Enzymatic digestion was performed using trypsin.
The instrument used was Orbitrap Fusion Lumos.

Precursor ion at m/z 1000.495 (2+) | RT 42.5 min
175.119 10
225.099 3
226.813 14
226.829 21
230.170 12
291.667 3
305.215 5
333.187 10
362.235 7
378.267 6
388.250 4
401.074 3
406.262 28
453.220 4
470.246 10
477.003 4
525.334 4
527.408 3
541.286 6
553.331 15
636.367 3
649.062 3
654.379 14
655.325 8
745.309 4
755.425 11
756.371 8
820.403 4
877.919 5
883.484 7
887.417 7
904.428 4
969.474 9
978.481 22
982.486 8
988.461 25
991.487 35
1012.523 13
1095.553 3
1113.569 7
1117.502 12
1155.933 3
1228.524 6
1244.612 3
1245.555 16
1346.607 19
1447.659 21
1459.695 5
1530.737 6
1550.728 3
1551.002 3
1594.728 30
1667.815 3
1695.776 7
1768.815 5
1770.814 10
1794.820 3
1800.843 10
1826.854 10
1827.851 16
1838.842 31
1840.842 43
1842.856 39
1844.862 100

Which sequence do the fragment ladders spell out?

A neutral mass of 1998.975 Da follows from the precursor at m/z 1000.495 with charge 2+.

y series, read from the C-terminus, starting from water plus a proton (19.018):
y1 175.119: +156.101 = R
y3 333.187: +158.068 = maybe A + S, or G + T; order not shown
y4 470.246: +137.059 = H
y5 541.286: +71.040 = A
y6 655.325: +114.039 = N
y7 756.371: +101.046 = T
y8 887.417: +131.046 = M
y9 988.461: +101.044 = T
y10 1117.502: +129.041 = E
y11 1245.555: +128.053 = Q
y12 1346.607: +101.052 = T
y13 1447.659: +101.052 = T
y14 1594.728: +147.069 = F
Gap from the last y ion to MH+: 405.25 = T with the terminal +304.21

The b series is read from the N-terminus and starts from a proton (1.007):
b1 406.262: +405.255 = T with the terminal +304.21
b2 553.331: +147.069 = F
b3 654.379: +101.048 = T
b4 755.425: +101.046 = T
b5 883.484: +128.059 = Q
b6 1012.523: +129.039 = E
b7 1113.569: +101.046 = T
b8 1244.612: +131.043 = M
b10 1459.695: +215.083 = maybe N + T, or Q + S; order not shown
b11 1530.737: +71.042 = A
b12 1667.815: +137.078 = H
What remains between the final b ion and the whole peptide (MH+, less water)? 314.16 = maybe Q + W; order not shown

Reading, N- to C-terminus: [TMTpro]-TFTTQETMTNAH<158.068>R (unresolved stretches are given as masses).

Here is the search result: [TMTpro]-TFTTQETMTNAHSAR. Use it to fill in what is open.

Gap 158.068 -> SA (158.069)
Total: 1998.975 Da calculated, 1998.975 Da from the precursor.

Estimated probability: 99%
What each peak is: 991.487 is p-H2O^2; 1594.728 is y14; 406.262 is b1; 988.461 is y9; 1447.659 is y13; 1346.607 is y12; 1245.555 is y11; 553.331 is b2; 654.379 is b3; 1012.523 is b6; 1117.502 is y10; 755.425 is b4; 333.187 is y3; 470.246 is y4; 175.119 is y1; 756.371 is y7; 655.325 is y6; 883.484 is b5; 887.417 is y8; 1113.569 is b7; 1530.737 is b11; 541.286 is y5; 378.267 is a1; 1228.524 is y11-NH3; 877.919 is b13^2; 1459.695 is b10; 305.215 is tag ion; 904.428 is b14-H2O^2; 525.334 is a2; 453.220 is y4-NH3; 1667.815 is b12; 225.099 is internal HS; 1244.612 is b8; 636.367 is b3-H2O; 1095.553 is b7-H2O